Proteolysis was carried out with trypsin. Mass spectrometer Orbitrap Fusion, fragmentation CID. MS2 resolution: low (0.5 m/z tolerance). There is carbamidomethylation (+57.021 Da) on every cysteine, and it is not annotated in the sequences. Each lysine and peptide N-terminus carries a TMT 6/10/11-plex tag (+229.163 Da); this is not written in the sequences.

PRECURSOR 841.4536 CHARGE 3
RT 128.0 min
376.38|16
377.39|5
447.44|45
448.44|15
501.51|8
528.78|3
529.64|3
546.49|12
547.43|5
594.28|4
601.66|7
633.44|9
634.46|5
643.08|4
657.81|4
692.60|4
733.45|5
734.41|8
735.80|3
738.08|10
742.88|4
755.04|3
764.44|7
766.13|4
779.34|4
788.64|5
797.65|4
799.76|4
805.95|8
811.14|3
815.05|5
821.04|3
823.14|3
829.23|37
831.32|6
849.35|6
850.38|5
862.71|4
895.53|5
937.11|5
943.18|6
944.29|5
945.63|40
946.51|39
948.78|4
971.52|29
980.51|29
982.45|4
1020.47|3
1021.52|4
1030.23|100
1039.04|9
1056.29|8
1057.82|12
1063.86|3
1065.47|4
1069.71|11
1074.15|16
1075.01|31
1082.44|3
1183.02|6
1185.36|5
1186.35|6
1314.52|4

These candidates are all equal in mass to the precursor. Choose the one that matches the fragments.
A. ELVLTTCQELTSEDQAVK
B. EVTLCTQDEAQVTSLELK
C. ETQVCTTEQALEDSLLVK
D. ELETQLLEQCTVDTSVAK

D, ELETQLLEQCTVDTSVAK. Matched b and y ions stand at 3 for A, 3 for B, 4 for C and 13 for D.

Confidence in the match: almost certain, 99%
Ions assigned:
376.38 y_1+
447.44 y_2+
546.49 y_3+
633.44 y_4+
948.78 y_7+
945.63 b_14++
377.39 y_1+ isotope
448.44 y_2+ isotope
547.43 y_3+ isotope
634.46 y_4+ isotope